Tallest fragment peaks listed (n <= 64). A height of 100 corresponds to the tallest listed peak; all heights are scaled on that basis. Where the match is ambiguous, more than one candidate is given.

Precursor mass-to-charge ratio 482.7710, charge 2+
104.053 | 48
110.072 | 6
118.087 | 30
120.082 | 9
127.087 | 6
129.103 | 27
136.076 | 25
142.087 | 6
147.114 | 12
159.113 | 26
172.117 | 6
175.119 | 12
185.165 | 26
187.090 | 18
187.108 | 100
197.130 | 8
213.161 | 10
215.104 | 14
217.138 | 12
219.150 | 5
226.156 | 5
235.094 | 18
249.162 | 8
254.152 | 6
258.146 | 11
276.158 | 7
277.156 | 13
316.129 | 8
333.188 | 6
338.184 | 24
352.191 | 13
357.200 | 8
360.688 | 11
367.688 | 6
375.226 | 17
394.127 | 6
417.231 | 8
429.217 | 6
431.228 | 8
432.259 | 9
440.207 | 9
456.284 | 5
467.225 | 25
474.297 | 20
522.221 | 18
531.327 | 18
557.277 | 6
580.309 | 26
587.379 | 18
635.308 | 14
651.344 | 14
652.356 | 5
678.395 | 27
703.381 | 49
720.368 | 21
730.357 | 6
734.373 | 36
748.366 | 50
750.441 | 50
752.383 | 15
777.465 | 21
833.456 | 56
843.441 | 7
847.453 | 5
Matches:
1. DVYLVVEK: 99%
Chemical formula: C45H73N9O14 | Theoretical neutral mass: 963.5277 Da | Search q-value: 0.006 | Protein: Uncharacterized protein (SAMN02745219_02674, A0A1M6JQX4) | Location: 38-45
Annotation: 129.103: y1-H2O; 136.076: imm Y; 147.114: y1; 187.108: a2; 215.104: b2; 258.146: y2-H2O; 276.158: y2; 375.226: y3; 456.284: y4-H2O; 474.297: y4; 587.379: y5; 750.441: y6

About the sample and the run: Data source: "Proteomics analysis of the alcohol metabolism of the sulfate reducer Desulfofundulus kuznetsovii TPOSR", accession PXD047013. The sample comes from Desulfofundulus sp. TPOSR. The enzyme used for digestion was trypsin. Instrument = Orbitrap Exploris 480; fragmentation = HCD.